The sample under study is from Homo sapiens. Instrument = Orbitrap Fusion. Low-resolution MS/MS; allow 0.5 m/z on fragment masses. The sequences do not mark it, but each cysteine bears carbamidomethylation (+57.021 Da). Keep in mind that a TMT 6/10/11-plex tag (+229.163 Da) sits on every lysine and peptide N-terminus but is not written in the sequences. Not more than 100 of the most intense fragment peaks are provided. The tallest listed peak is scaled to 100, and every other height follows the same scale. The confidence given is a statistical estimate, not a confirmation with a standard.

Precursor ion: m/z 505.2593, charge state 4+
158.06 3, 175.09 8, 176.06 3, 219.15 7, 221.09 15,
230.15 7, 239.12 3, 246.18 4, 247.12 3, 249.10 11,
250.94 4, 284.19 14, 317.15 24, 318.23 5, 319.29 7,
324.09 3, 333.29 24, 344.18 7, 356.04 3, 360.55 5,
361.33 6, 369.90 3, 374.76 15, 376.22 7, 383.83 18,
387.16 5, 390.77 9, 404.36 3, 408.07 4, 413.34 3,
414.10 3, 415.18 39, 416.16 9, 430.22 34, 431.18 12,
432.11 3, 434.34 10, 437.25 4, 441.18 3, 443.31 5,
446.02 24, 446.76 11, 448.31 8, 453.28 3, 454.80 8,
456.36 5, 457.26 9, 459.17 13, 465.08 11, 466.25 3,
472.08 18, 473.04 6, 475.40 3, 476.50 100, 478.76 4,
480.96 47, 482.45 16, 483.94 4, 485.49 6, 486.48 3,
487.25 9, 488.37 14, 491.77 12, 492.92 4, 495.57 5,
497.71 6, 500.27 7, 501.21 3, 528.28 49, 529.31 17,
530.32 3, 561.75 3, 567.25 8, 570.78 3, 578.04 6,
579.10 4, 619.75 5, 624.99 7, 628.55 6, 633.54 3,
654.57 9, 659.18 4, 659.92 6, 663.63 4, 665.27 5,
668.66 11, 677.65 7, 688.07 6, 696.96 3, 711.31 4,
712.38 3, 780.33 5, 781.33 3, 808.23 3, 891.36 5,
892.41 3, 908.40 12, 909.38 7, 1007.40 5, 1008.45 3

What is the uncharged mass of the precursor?
2017.008 Da, obtained as 4 × (m/z − 1.00728).

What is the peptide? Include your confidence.
NAIHTFVQS[Phospho]GSHLAAR 0.90; or NAIHTFVQSGS[Phospho]HLAAR 0.05; or NAIHT[Phospho]FVQSGSHLAAR 0.05
The site of the modification is ambiguous.

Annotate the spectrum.
y1 175.09
y2 246.18
y5(2+) 284.19
y3 317.15
b4(2+) 333.29
b1 344.18
b5(2+) 383.83
a2 387.16
y8-H3PO4(2+) 390.77
b2 415.18
b2 isotope 416.16
y4 430.22
y4 isotope 431.18
b6(2+) 457.26
parent-H3PO4(4+) 480.96
a3 500.27
b3 528.28
b3 isotope 529.31
y5 567.25
b9(2+) or y6 654.57
b4 665.27
y7 711.31
y8-H3PO4 780.33
y8-H3PO4 isotope 781.33
y9-H3PO4 908.40
y9-H3PO4 isotope 909.38

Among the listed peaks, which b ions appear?
b1, b2, b3, b4, b5 and b6.

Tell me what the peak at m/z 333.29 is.
For m/z 333.29, the assignment is b4(2+): the first 4 residues (NAIH), charge 2+.